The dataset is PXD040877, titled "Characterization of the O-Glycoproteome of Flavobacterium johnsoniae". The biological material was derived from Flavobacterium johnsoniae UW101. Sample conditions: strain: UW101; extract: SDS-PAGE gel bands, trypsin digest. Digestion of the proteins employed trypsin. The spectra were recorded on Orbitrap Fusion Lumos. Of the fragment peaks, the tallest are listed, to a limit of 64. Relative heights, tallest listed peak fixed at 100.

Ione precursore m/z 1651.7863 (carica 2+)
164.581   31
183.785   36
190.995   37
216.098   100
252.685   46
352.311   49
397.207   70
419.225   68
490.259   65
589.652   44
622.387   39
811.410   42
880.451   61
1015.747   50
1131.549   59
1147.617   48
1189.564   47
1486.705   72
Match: TNVWAPLADGSLNTTQM(ox)DQLSYNYLAGTNK (toss-up, 60%); else another sequence or form (toss-up, 40%)
Ion assignments:
b2 216.098
y13 1486.705
internal PLAD 397.207
y4 419.225
y5 490.259
y8 880.451